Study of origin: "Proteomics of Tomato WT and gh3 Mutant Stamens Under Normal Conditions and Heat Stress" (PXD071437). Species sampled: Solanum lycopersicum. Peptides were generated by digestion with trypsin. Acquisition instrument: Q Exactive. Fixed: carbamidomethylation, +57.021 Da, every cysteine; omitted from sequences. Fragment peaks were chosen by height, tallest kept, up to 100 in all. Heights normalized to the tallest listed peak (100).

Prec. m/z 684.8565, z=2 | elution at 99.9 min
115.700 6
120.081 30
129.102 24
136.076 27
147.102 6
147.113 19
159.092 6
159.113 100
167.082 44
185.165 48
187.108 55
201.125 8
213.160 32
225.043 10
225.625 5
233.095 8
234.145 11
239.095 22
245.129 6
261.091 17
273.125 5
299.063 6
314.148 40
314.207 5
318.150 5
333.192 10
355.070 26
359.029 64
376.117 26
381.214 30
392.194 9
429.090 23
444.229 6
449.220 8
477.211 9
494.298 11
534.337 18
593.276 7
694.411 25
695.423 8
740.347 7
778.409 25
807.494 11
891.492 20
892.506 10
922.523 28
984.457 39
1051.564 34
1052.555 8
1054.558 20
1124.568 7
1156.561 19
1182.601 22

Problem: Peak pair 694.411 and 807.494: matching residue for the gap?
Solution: Measured gap 113.083 versus residue mass 113.084: a match to leucine or isoleucine (L/I).

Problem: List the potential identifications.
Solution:
1. SVMEDISIIFSK, 99%

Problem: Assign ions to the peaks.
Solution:
ion	m/z
imm. F	120.081
y1-H2O	129.102
y1	147.113
a2	159.113
b2	187.108
y2	234.145
internal ISI	314.207
b3	318.150
internal MED	376.117
y3	381.214
y4	494.298
y6	694.411
y7	807.494
y8	922.523
y9	1051.564
y10	1182.601

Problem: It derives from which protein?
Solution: NADH:ubiquinone reductase (non-electrogenic) (A0A3Q7HCS1), residues 895 to 906.